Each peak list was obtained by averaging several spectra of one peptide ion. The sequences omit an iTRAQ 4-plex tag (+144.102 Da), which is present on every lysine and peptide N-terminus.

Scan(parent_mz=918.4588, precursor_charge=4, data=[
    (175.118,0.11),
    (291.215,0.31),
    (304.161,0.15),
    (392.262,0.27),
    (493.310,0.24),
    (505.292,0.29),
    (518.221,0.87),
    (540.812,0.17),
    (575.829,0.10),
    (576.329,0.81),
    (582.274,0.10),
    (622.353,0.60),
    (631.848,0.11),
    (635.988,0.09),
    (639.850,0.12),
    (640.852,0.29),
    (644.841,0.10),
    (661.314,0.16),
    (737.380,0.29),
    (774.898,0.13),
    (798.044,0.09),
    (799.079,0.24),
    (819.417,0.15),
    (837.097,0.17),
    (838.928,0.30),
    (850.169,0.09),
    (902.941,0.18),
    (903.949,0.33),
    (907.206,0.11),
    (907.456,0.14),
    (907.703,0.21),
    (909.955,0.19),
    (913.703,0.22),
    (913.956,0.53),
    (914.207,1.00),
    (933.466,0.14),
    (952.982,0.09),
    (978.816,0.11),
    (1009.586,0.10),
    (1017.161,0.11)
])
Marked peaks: 291.22 y1 +K; 392.26 y2 +T; 493.31 y3 +T; 622.35 y4 +E; 737.38 y5 +D; 1009.59 y6 +K; 505.29 y6++; 540.81 y7++ +A; 576.33 y8++ +A; 640.85 y9++ +E; 819.42 y12++ +NNE; 933.47 y14++ +VE; 799.08 y17+++ +KQE; 837.10 y18+++ +N; 850.17 y24++++; 518.22 b3 +EED; 774.90 b9++; 838.93 b10++ +Q; 952.98 b12++ +EV; 978.82 b20+++; 1017.16 b21+++ +D; 631.85 y9-H2O++; 913.96 precursor-H2O++++; 914.21 precursor-NH3++++
Candidate: EEDNKEENKQEVENNEEAAKDETTK (near certain, 99%)
Modified residues: only the fixed ones
Explained intensity: 75%
Residues whose order the peaks leave open: E2-D3, N4-E7, N14-E16

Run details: The sample derives from Plasmodium falciparum. Precursor fragmentation: HCD.